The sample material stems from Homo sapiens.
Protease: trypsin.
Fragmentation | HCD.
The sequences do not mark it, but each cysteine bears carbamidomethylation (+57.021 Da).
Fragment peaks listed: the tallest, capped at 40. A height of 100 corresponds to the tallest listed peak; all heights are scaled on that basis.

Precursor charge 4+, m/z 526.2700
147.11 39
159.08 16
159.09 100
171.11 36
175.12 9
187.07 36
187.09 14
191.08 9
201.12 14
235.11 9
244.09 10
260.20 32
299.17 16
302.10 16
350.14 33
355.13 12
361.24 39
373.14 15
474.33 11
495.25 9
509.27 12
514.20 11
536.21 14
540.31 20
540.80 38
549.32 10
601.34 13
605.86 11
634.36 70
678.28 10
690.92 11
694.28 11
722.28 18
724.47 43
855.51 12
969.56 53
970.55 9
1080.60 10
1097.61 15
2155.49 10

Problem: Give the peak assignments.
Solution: 147.11 = y1 +K | 260.20 = y2 +L | 361.24 = y3 +T | 474.33 = y4 +L | 724.47 = y6 +HL | 855.51 = y7 +M | 969.56 = y8 +N | 1097.61 = y9 +Q | 549.32 = y9++ | 605.86 = y10++ +L | 634.36 = y11++ +G | 690.92 = y12++ +L | 187.07 = b2 +AD | 244.09 = b3 +G | 373.14 = b4 +E | 722.28 = b6 +YW | 1080.60 = y9-NH3 | 540.31 = y9-H2O++ | 540.80 = y9-NH3++ | 355.13 = b4-H2O | 159.08 = a2 | 171.11 = internal LG | 299.17 = internal GLQ | 302.10 = internal DGE | 350.14 = internal GEY | 536.21 = internal GEYW | 159.09 = immonium W

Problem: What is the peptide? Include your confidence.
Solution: ADGEYWLGLQNMHLLTLK, high, 90%

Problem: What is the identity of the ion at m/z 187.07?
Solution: The ion b2 accounts for m/z 187.07: the first 2 residues (AD), charge 1+.

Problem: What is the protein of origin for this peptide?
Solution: Microfibril-associated glycoprotein 4 (MFAP4, P55083), residues 106 to 123.